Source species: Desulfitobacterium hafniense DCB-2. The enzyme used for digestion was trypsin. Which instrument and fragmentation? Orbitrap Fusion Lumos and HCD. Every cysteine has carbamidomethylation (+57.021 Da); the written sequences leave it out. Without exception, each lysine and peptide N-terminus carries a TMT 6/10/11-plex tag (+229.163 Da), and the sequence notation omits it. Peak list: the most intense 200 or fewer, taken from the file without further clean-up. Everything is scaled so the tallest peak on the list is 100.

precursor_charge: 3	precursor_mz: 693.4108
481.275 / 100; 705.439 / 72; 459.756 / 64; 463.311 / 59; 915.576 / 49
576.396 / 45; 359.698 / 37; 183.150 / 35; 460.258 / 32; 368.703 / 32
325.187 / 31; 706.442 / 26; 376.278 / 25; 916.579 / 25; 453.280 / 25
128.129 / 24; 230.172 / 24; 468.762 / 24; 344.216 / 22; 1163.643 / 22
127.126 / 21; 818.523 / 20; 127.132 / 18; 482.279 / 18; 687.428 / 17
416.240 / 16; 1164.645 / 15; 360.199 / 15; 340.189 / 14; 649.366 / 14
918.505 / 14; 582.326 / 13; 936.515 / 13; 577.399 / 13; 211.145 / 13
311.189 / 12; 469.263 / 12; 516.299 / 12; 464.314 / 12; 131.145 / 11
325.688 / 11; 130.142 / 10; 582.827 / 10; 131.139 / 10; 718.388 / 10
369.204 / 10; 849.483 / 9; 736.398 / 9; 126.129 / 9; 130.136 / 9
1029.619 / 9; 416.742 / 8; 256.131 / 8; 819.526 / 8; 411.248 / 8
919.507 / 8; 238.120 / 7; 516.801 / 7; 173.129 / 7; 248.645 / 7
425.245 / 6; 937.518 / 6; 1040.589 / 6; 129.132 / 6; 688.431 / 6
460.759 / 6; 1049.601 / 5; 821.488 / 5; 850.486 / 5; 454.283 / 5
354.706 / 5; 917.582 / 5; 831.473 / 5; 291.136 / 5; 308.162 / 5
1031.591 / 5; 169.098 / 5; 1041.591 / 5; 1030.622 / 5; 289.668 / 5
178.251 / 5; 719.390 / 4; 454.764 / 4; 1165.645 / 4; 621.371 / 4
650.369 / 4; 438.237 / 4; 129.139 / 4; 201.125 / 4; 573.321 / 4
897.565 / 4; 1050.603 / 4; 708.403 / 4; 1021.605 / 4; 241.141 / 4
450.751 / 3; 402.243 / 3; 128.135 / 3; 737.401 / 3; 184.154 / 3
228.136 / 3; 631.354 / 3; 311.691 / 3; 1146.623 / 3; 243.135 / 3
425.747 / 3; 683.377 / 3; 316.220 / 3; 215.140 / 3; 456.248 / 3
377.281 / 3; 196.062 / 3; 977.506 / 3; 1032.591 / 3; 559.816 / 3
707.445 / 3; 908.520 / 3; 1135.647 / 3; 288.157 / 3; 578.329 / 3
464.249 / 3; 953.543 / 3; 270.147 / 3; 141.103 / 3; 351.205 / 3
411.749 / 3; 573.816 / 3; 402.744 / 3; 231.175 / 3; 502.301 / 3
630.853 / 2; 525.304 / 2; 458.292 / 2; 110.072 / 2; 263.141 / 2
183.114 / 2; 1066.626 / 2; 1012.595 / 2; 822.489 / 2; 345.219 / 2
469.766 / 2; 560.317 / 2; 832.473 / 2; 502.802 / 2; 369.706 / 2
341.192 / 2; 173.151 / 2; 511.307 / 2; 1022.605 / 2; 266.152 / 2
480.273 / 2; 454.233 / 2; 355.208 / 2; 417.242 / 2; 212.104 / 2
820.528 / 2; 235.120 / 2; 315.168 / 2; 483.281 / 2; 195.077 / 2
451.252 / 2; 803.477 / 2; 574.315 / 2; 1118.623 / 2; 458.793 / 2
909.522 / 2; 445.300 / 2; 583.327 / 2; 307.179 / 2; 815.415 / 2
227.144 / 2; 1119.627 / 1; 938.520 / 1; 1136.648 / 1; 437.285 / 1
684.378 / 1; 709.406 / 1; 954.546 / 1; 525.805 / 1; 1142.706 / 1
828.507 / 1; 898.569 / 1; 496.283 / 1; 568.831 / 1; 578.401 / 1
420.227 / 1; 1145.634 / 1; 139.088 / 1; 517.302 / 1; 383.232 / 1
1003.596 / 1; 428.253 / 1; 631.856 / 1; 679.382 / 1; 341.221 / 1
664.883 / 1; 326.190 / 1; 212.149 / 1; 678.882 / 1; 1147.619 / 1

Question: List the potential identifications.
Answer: NHPASLSLNPIELSK
Est. probability: 99%

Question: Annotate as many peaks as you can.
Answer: immonium H at 110.072; tag reporter at 126.129; tag reporter at 127.126; tag reporter at 127.132; tag reporter at 128.129; tag reporter at 128.135; tag reporter at 129.132; tag reporter at 129.139; tag reporter at 130.136; tag reporter at 130.142; tag reporter at 131.139; tag reporter at 131.145; int. PA-CO at 141.103; int. PA at 169.098; int. SL-CO at 173.129; int. SL-H2O at 183.114; int. PI-CO at 183.150; int. PI-CO iso1 at 184.154; int. SL at 201.125; int. PI at 211.145; int. NP at 212.104; int. PI iso1 at 212.149; int. IE-CO at 215.140; int. LN at 228.136; whole tag at 230.172; whole tag iso1 at 231.175; int. HP at 235.120; int. PAS-H2O at 238.120; b2++ at 241.141; int. IE at 243.135; int. PAS at 256.131; int. SLS-H2O at 270.147; int. SLS at 288.157; b3++ at 289.668; int. SLN at 315.168; a1 at 316.220; b4++ at 325.187; b4++ iso1 at 325.688; b4++ iso2 at 326.190; int. PIE at 340.189; int. PIE iso1 at 341.192; b1 at 344.216; b1 iso1 at 345.219; b5-H2O++ at 359.698; b5-H2O++ iso1 at 360.199; b5++ at 368.703; b5++ iso1 at 369.204; b5++ iso2 at 369.706; y1 at 376.278; y1 iso1 at 377.281; b6-H2O++ at 416.240; b6-H2O++ iso1 at 416.742; b6-H2O++ iso2 at 417.242; b6++ at 425.245; b6++ iso1 at 425.747; int. LSLN at 428.253; y2-H2O at 445.300; a2 at 453.280; int. NPIE at 454.233; a2 iso1 at 454.283; int. PASLS at 456.248; y6++ at 458.292; y6++ iso1 at 458.793; b7-H2O++ at 459.756; b7-H2O++ iso1 at 460.258; b7-H2O++ iso2 at 460.759; y2 at 463.311; b2-NH3 at 464.249; y2 iso1 at 464.314; b7++ at 468.762; b7++ iso1 at 469.263; b7++ iso2 at 469.766; b2 at 481.275; b2 iso1 at 482.279; b2 iso2 at 483.281; b8-H2O++ at 516.299; b8-H2O++ iso1 at 516.801; b8-H2O++ iso2 at 517.302; b8++ at 525.304; b8++ iso1 at 525.805; b9-H2O++ at 573.321; y3 at 576.396; y3 iso1 at 577.399; b3 at 578.329; y3 iso2 at 578.401; b9++ at 582.326; b9++ iso1 at 582.827; b9++ iso2 at 583.327; a4 at 621.371; b10++ at 630.853; b4-H2O at 631.354; b4 at 649.366; b4 iso1 at 650.369; b11-NH3++ at 678.882; b11-NH3++ iso1 at 679.382; y4-H2O at 687.428; y4-H2O iso1 at 688.431; y4 at 705.439; y4 iso1 at 706.442; y4 iso2 at 707.445; a5 at 708.403; a5 iso1 at 709.406; b5-H2O at 718.388; b5-H2O iso1 at 719.390; b5 at 736.398; b5 iso1 at 737.401; y5 at 818.523; y5 iso1 at 819.526; y5 iso2 at 820.528; a6 at 821.488; a6 iso1 at 822.489; b6-H2O at 831.473; b6-H2O iso1 at 832.473; b6 at 849.483; b6 iso1 at 850.486; y6-H2O at 897.565; y6-H2O iso1 at 898.569; a7 at 908.520; a7 iso1 at 909.522; y6 at 915.576; y6 iso1 at 916.579; y6 iso2 at 917.582; b7-H2O at 918.505; b7-H2O iso1 at 919.507; b7 at 936.515; b7 iso1 at 937.518; b7 iso2 at 938.520; y7-NH3 at 1012.595; a8 at 1021.605; a8 iso1 at 1022.605; y7 at 1029.619; y7 iso1 at 1030.622; b8-H2O at 1031.591; b8-H2O iso1 at 1032.591; b8 at 1049.601; b8 iso1 at 1050.603; a9 at 1135.647; a9 iso1 at 1136.648; y8 at 1142.706; b9-H2O at 1145.634; b9-NH3 at 1146.623; b9-NH3 iso1 at 1147.619; b9 at 1163.643; b9 iso1 at 1164.645; b9 iso2 at 1165.645